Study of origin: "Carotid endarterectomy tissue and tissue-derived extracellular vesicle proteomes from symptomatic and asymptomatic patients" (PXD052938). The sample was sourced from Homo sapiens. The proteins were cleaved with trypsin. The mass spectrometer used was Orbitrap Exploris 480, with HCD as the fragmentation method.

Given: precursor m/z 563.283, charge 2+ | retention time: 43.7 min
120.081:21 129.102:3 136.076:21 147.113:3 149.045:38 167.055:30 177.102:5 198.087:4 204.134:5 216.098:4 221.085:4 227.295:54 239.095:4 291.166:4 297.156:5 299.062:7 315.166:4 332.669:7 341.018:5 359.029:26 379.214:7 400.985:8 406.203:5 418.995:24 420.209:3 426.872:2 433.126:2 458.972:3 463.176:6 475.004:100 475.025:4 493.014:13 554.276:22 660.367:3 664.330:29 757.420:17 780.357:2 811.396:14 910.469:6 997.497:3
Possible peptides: {"QSVFPFESGK": 0.99}
Chemical formula: C52H76N12O16
Bonds covered: 8 of 9
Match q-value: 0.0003
Protein match: Galectin-3 (LGALS3, P17931)
Position in protein: 187-196
Measured neutral mass: 1124.551 Da
Order taken from the database: P5-F6
Peak identities:
120.081 21 immonium F
129.102 3 y1-18
136.076 21 none
147.113 3 y1
149.045 38 none
167.055 30 none
177.102 5 none
198.087 4 b2-18
204.134 5 y2
216.098 4 b2
221.085 4 none
227.295 54 none
239.095 4 none
291.166 4 y3
297.156 5 b3-18
299.062 7 none
315.166 4 b3
332.669 7 y6^2
341.018 5 none
359.029 26 none
379.214 7 none
400.985 8 none
406.203 5 y7^2
418.995 24 none
420.209 3 y4
426.872 2 none
433.126 2 none
458.972 3 none
463.176 6 none
475.004 100 none
475.025 4 none
493.014 13 none
554.276 22 precursor-18^2
660.367 3 none
664.330 29 y6
757.420 17 none
780.357 2 none
811.396 14 y7
910.469 6 y8
997.497 3 y9